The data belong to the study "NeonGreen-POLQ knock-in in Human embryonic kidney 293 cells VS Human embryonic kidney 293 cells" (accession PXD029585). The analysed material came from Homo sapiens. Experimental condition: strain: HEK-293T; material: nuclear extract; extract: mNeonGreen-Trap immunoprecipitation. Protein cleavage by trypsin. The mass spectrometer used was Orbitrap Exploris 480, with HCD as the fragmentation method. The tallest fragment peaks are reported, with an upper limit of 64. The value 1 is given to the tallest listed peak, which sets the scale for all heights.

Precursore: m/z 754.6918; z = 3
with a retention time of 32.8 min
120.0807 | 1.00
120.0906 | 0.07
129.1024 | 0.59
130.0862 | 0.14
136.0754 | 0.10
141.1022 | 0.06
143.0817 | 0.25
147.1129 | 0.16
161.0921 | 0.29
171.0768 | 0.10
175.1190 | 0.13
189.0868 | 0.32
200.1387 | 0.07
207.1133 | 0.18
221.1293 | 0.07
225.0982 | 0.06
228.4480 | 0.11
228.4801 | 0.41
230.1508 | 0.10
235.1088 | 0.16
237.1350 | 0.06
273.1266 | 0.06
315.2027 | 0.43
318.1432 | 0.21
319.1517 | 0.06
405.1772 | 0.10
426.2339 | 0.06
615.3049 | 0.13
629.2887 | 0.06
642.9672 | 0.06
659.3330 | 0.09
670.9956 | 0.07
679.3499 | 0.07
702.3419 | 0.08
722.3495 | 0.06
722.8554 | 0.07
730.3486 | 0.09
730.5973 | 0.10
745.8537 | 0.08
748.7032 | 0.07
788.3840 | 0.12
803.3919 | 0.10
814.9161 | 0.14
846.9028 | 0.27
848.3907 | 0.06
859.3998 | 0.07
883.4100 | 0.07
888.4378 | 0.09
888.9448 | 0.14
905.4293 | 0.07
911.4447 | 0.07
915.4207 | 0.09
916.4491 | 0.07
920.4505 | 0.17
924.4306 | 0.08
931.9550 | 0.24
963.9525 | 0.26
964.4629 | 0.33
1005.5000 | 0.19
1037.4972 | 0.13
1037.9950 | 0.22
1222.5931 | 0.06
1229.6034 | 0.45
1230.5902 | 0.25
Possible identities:
1) STFSFSM(+15.99)TKPSEKESEQPAK [99%]
Error: +0.6 ppm
Share of listed intensity explained: 63%
Bonds covered: 11 of 19
Protein: Nuclear pore complex protein Nup153 (NUP153, P49790)
Protein positions: 1149-1168
Protein's organism: Homo sapiens
Peak labels: 147.1129 (y(1) +K); 315.2027 (y(3) +PA); 659.3330 (y(6) +SEQ); 788.3840 (y(7) +E); 1229.6034 (y(11)); 615.3049 (y(11)++); 679.3499 (y(12)++ +K); 803.3919 (y(14)++ +M(+15.99)T); 846.9028 (y(15)++ +S); 920.4505 (y(16)++ +F); 963.9525 (y(17)++ +S); 1037.4972 (y(18)++ +F); 189.0868 (b(2) +ST); 129.1024 (y(1)-H2O); 130.0862 (y(1)-NH3); 200.1387 (y(2)-H2O); 426.2339 (y(4)-NH3); 911.4447 (y(16)-H2O++); 931.9550 (y(17)-CH4SO++); 1005.5000 (y(18)-CH4SO++); 171.0768 (b(2)-H2O); 318.1432 (b(3)-H2O); 405.1772 (b(4)-H2O); 161.0921 (a(2)); 207.1133 (internal-FS-CO); 230.1508 (internal-TK); 235.1088 (internal-FS); 120.0807 (immonium F); 1037.9950 (y(18)++ isotope)